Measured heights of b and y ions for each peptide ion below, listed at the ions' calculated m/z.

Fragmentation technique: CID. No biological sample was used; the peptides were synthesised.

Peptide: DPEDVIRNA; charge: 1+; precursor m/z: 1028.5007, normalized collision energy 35
572.35: I = 5 (y5)
687.38: I = 3 (y6)
913.47: I = 100 (y8)
939.45: I = 2 (b8)

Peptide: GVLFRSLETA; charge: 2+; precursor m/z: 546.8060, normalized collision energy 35
191.10: I = 19 (y2)
270.18: I = 7 (b3)
320.15: I = 12 (y3)
387.24: I = 1 (b7(2+))
412.22: I = 1 (y7(2+))
417.25: I = 4 (b4)
433.23: I = 3 (y4)
451.76: I = 7 (b8(2+))
468.76: I = 52 (y8(2+))
502.28: I = 100 (b9(2+))
518.30: I = 2 (y9(2+))
520.26: I = 12 (y5)
573.35: I = 15 (b5)
660.38: I = 4 (b6)
676.36: I = 10 (y6)
773.47: I = 44 (b7)
823.43: I = 18 (y7)
902.51: I = 60 (b8)
936.51: I = 13 (y8)
1003.56: I = 1 (b9)

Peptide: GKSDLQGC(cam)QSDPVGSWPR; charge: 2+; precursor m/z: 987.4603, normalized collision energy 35
388.18: I = 2 (b4)
458.25: I = 4 (y3)
501.27: I = 2 (b5)
545.28: I = 3 (y4)
602.30: I = 15 (y5)
629.33: I = 4 (b6)
686.35: I = 2 (b7)
701.37: I = 1 (y6)
793.87: I = 2 (y14(2+))
798.43: I = 100 (y7)
846.38: I = 3 (b8)
894.90: I = 2 (y16(2+))
913.45: I = 8 (y8)
958.95: I = 3 (y17(2+))
974.44: I = 5 (b9)
1000.48: I = 6 (y9)
1061.47: I = 4 (b10)
1128.54: I = 7 (y10)
1176.49: I = 69 (b11)
1288.57: I = 4 (y11)
1345.60: I = 30 (y12)
1372.62: I = 9 (b13)
1429.64: I = 3 (b14)
1473.65: I = 7 (y13)
1516.67: I = 4 (b15)
1586.74: I = 7 (y14)
1701.76: I = 3 (y15)
1702.75: I = 8 (b16)
1788.80: I = 2 (y16)

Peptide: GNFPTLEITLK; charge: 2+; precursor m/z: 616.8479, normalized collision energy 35
260.20: I = 2 (y2)
302.19: I = 2 (y5(2+))
319.14: I = 21 (b3)
361.24: I = 6 (y3)
457.78: I = 19 (y8(2+))
474.33: I = 6 (y4)
531.32: I = 57 (y9(2+))
588.34: I = 1 (y10(2+))
603.37: I = 7 (y5)
630.32: I = 2 (b6)
716.46: I = 3 (y6)
759.37: I = 2 (b7)
817.50: I = 7 (y7)
872.45: I = 3 (b8)
914.56: I = 100 (y8)
973.50: I = 1 (b9)
1061.62: I = 7 (y9)
1086.58: I = 2 (b10)

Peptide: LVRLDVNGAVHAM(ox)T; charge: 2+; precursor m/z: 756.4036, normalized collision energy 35
267.10: I = 2 (y2)
338.14: I = 4 (y3)
369.26: I = 3 (b3)
405.75: I = 2 (b7(2+))
458.22: I = 2 (y9(2+))
475.20: I = 20 (y4)
482.34: I = 2 (b4)
515.73: I = 2 (y10(2+))
519.31: I = 2 (b10(2+))
572.28: I = 3 (y11(2+))
574.27: I = 17 (y5)
587.84: I = 58 (b11(2+))
597.37: I = 28 (b5)
623.36: I = 36 (b12(2+))
645.30: I = 6 (y6)
650.33: I = 7 (y12(2+))
696.44: I = 100 (b6)
696.87: I = 62 (b13(2+))
699.86: I = 6 (y13(2+))
702.32: I = 24 (y7)
810.48: I = 7 (b7)
816.37: I = 4 (y8)
867.50: I = 3 (b8)
915.44: I = 9 (y9)
938.54: I = 13 (b9)
1030.46: I = 2 (y10)
1037.61: I = 52 (b10)
1143.55: I = 2 (y11)
1174.67: I = 15 (b11)
1245.71: I = 4 (b12)